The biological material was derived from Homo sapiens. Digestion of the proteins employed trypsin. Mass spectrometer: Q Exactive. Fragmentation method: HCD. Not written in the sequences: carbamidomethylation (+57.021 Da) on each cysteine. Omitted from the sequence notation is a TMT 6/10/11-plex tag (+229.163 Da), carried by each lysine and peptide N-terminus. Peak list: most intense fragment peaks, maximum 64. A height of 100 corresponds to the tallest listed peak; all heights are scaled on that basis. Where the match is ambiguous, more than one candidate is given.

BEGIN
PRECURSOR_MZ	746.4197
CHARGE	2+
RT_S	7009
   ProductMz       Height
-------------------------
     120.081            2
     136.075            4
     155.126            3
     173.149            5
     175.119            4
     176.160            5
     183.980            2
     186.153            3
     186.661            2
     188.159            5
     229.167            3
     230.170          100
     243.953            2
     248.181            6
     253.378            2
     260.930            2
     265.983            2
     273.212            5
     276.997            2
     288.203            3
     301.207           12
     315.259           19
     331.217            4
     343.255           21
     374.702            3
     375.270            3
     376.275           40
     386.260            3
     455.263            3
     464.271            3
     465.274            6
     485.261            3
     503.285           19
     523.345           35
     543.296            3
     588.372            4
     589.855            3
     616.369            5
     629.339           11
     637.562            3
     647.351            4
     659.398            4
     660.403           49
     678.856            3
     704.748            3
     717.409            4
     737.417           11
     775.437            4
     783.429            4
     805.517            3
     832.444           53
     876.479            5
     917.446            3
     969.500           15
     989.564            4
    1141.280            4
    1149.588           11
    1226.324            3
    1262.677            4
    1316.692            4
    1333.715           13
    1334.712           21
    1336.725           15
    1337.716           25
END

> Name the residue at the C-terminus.
It is lysine (K).

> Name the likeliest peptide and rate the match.
ICLTDHFK
Match probability: 99%

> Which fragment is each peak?
376.275 → y1
523.345 → y2
660.403 → y3
775.437 → y4
876.479 → y5
989.564 → y6
1149.588 → y7
343.255 → b1
503.285 → b2
616.369 → b3
832.444 → b5
969.500 → b6
485.261 → b6++
315.259 → a1
588.372 → a3
737.417 → parent-H2O++
120.081 → Imm-F
230.170 → whole tag